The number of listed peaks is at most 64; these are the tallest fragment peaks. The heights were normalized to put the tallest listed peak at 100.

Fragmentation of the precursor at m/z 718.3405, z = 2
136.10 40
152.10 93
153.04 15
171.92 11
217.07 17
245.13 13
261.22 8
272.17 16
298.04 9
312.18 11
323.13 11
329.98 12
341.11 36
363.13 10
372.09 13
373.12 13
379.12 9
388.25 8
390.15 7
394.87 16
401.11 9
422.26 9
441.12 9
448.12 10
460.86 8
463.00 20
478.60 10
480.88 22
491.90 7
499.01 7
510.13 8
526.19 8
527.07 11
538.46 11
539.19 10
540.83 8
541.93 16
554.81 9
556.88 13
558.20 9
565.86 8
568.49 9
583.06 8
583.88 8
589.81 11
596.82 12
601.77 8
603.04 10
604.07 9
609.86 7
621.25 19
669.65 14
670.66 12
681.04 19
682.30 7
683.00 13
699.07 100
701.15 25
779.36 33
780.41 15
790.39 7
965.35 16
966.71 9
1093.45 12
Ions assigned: 272.17 [y2+ +PR]; 538.46 [y4+ +VS(ph)]; 245.13 [b2+ +ML]; 341.11 [y3-H3PO4+]; 568.49 [y5-H3PO4+]; 682.30 [y6-H3PO4+]; 779.36 [y7-H3PO4+]; 390.15 [y7-H3PO4++]; 1093.45 [y10-H3PO4+]; 217.07 [a2+]; 669.65 [prec-H3PO4++]
Likeliest peptide: MLQADPNKVS(ph)PR, probability 99%
Modifications: phosphorylation on S10
Mass error: -1.8 ppm
Explained intensity: 18%
Taxon: Mus musculus
Measured neutral mass: 1434.666 Da

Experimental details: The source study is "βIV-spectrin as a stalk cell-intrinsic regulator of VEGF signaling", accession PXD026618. Species: Mus musculus. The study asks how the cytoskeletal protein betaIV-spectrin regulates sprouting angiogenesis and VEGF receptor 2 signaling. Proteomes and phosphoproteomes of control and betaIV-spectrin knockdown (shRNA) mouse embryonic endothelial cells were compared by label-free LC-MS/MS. Experimental condition: material: endothelial cells; extract: phosphopeptide enrichment, Fe-NTA. Run on Orbitrap Fusion Lumos. Fragment m/z values are accurate only to about 0.5.